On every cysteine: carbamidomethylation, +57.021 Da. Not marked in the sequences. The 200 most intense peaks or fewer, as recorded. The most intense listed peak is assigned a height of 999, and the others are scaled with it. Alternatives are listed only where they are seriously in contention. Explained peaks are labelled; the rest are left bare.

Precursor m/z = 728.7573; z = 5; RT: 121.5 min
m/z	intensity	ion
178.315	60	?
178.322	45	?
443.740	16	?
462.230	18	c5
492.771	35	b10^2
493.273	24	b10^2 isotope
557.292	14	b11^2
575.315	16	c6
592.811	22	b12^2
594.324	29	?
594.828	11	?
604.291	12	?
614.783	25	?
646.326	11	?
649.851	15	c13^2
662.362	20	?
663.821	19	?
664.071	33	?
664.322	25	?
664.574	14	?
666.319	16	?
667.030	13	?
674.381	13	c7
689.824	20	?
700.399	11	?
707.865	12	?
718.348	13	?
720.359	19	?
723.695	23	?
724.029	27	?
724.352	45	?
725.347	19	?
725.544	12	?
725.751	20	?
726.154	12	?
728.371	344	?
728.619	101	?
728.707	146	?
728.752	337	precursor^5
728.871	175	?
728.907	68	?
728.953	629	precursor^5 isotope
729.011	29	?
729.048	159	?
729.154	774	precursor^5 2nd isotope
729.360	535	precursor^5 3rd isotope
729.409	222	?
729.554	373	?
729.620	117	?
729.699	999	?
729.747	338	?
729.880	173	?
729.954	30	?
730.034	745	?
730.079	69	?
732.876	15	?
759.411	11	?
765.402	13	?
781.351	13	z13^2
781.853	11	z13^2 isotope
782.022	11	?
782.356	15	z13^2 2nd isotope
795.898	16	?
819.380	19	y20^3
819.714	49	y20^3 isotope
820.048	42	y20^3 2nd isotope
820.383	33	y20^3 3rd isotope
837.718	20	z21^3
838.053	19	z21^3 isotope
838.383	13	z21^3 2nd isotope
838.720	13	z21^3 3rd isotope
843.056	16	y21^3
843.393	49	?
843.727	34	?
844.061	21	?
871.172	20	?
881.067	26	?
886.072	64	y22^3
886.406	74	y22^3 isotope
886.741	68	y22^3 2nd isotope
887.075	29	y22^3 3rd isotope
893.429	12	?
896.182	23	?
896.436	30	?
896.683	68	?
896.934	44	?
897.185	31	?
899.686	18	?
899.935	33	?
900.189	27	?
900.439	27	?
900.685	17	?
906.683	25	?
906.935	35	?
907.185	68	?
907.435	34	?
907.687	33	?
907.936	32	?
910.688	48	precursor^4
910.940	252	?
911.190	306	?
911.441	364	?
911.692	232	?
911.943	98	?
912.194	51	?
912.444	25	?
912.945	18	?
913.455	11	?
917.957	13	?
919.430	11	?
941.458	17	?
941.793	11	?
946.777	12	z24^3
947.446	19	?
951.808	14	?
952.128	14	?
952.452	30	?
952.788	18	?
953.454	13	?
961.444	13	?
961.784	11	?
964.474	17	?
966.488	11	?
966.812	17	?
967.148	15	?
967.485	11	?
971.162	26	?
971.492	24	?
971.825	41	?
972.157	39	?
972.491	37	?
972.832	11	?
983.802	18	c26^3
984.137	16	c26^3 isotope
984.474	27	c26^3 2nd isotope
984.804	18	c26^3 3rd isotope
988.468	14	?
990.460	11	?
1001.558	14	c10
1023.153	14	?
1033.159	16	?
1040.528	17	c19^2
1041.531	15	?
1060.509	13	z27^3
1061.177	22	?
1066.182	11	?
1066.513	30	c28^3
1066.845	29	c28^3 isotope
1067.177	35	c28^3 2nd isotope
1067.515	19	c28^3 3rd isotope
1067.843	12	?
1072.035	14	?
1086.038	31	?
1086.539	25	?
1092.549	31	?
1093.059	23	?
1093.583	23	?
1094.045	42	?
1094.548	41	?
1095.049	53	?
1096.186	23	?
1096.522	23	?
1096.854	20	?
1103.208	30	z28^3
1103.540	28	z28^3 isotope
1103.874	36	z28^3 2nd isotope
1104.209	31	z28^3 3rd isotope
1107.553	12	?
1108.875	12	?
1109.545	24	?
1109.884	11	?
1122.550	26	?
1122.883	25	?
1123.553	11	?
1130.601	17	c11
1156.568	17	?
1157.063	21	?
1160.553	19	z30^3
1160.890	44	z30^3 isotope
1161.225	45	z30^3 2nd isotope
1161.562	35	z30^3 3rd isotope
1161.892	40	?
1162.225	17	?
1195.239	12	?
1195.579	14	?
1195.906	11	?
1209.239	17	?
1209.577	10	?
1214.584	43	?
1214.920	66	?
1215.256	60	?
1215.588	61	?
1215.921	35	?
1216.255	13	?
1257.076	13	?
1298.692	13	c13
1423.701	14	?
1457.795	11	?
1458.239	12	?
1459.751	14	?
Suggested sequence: SGDGKLVEVVEAPDHPWFVACQFHPEFTSTPR, probability 85%; alternatively something else, probability 15%
Precursor error: +6.8 ppm
Bond coverage: 13 of 31
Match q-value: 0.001
Residues the ladder does not order: S1-G2, D3-G4, D14-V19, A20-E26, F27-T28, S29-R32

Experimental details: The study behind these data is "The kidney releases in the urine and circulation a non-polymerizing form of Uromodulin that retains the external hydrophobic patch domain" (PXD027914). The sample: organism: Homo sapiens; method: Orbitrap Fusion Lumos, trypsin digest, EThcD. Proteolysis was carried out with trypsin. Fragmented by EThcD.